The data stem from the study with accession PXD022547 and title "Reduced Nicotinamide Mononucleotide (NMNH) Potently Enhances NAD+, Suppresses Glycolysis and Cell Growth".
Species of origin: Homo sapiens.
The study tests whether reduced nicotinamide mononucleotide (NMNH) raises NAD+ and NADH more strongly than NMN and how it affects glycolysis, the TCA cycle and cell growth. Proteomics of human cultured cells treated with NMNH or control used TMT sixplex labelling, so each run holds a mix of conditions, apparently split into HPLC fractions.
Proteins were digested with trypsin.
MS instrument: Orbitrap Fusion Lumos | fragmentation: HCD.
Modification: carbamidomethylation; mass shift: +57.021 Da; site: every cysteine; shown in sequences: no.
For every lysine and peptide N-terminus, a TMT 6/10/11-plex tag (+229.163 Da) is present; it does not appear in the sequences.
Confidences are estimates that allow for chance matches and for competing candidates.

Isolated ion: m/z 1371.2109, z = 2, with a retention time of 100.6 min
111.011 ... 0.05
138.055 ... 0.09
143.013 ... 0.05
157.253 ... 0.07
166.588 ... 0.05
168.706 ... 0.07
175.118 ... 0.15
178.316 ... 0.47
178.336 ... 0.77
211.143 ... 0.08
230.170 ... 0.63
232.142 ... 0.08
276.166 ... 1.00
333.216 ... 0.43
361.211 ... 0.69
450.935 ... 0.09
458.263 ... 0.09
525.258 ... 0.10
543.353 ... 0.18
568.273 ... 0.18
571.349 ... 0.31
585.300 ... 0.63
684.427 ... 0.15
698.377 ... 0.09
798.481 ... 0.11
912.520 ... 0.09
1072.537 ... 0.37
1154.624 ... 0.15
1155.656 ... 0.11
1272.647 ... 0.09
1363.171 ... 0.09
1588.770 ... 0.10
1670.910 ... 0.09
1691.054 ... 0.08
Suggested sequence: MPIINNLEWETVPNYLPPDTR [0.99]
Calculated monoisotopic mass: 2740.4097 Da
Intensity explained: 70%
Protein match: rRNA methyltransferase 3, mitochondrial (MRM3, Q9HC36)
Taxon: Homo sapiens
Measured neutral mass: 2740.407 Da
Peak annotations: 175.118 y1; 211.143 int(PI); 230.170 cleaved tag; 276.166 y2; 333.216 a1; 361.211 b1; 458.263 b2; 543.353 a3; 568.273 y5-NH3; 571.349 b3; 585.300 y5; 684.427 b4; 698.377 y6; 798.481 b5; 912.520 b6; 1072.537 y9; 1154.624 b8; 1272.647 y11